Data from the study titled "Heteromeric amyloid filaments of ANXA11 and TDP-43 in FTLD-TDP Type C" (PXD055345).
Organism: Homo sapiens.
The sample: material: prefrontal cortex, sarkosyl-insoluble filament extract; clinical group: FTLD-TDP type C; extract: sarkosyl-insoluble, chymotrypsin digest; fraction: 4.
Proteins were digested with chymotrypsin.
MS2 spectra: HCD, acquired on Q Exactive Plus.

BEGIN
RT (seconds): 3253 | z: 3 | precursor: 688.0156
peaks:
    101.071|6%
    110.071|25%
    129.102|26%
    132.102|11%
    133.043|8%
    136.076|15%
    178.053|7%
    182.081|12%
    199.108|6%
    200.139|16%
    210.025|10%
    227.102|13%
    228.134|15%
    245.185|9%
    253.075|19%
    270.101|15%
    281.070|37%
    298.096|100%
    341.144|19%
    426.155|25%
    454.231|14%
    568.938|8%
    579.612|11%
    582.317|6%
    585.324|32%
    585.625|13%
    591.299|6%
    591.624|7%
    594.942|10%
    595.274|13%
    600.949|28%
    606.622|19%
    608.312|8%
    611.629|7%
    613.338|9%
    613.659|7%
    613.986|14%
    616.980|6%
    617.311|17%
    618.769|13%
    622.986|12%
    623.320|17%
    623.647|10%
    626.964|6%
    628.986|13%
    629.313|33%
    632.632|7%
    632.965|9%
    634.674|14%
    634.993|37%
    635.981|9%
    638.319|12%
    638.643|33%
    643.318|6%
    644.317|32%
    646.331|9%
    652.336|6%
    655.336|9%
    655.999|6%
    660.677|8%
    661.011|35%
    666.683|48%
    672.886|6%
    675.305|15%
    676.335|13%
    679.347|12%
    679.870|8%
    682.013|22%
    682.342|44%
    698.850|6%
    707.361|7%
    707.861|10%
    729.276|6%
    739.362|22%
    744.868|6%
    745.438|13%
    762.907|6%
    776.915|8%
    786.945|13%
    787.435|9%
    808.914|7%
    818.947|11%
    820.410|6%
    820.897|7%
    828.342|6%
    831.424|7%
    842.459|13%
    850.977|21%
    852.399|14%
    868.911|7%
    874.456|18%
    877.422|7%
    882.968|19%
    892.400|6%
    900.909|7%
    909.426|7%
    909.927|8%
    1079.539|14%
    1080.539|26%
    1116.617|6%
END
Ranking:
1. C[Carbamidomethyl]HQM[Oxidation]GVVHRDLKPENLL, 99%
Modified residues: carbamidomethylation on C1 and oxidation on M4 | Molecular formula: C87H144N28O26S2 | Theoretical neutral mass: 2061.0248 Da | Precursor mass error: +0.1 ppm | Explained intensity: 40% | Cleavages seen: 12 of 16 | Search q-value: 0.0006 | Order taken from the database: G5-V6, H8-D10, P13-E14
Identified fragments: immonium Q at 101.071 | immonium H at 110.071 | y1+ at 132.102 | a1+ at 133.043 | y2+ at 245.185 | a2+ at 270.101 | b2+ at 298.096 | int. PEN at 341.144 | b3+ at 426.155 | int. PENL at 454.231 | y5+ at 585.324 | b10++ at 618.769 | y16+++ at 634.674 | precursor-CH4SO+++ at 666.683 | b11++ at 675.305 | precursor-H2O+++ at 682.013 | precursor-NH3+++ at 682.342 | b6+ at 729.276 | b12++ at 739.362 | y13++ at 745.438 | y14-CH4SO++ at 786.945 | y14++ at 818.947 | b7+ at 828.342 | y15-CH4SO++ at 850.977 | b14++ at 852.399 | y15-NH3++ at 874.456 | y15++ at 882.968 | b15-NH3++ at 900.909 | b15++ at 909.426 | b15++ isotope at 909.927